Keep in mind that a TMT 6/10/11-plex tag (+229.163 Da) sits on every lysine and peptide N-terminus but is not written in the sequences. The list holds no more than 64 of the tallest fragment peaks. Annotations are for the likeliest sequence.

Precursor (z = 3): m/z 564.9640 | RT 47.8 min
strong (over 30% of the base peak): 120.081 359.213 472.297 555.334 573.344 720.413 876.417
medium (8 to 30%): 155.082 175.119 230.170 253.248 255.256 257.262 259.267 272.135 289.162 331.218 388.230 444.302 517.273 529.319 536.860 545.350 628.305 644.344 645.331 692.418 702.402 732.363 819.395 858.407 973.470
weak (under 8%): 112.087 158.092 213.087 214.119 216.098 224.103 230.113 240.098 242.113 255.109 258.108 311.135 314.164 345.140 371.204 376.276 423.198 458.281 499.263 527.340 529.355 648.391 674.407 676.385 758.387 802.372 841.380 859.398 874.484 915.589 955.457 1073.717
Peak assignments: 175.119 y(1) +R, 289.162 y(2) +N, 388.230 y(3) +V, 517.273 y(4) +E, 645.331 y(5) +Q, 732.363 y(6) +S, 819.395 y(7) +S, 876.417 y(8) +G, 973.470 y(9) +P, 359.213 b(1) +E, 472.297 b(2) +L, 573.344 b(3) +T, 720.413 b(4) +F, 874.484 b(6) +PG, 158.092 y(1)-NH3, 272.135 y(2)-NH3, 371.204 y(3)-NH3, 499.263 y(4)-H2O, 628.305 y(5)-NH3, 314.164 y(5)-H2O²⁺, 802.372 y(7)-NH3, 858.407 y(8)-H2O, 859.398 y(8)-NH3, 955.457 y(9)-H2O, 555.334 b(3)-H2O, 702.402 b(4)-H2O, 331.218 a(1), 444.302 a(2), 545.350 a(3), 692.418 a(4), 155.082 internal PG, 214.119 internal VN, 216.098 internal SQ, 224.103 internal PGS-H2O, 230.113 internal QE-CO, 240.098 internal QE-H2O, 242.113 internal PGS, 258.108 internal QE, 345.140 internal SQE, 112.087 imm. R-NH3, 120.081 imm. F, 230.170 tag ion
Call: ELTFPGSSQEVNR
Confidence: 99%
Error: +1.2 ppm
Intensity explained: 80%
Bond coverage: 12 of 12
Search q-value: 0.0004

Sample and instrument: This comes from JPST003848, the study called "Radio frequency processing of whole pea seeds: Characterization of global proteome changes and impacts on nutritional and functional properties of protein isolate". Taxon: Lathyrus oleraceus subsp. oleraceus. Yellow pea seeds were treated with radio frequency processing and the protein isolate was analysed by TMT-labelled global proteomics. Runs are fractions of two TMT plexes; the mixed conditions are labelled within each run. Sample conditions: material: seed protein isolate. Digested with trypsin. Recorded on Q Exactive.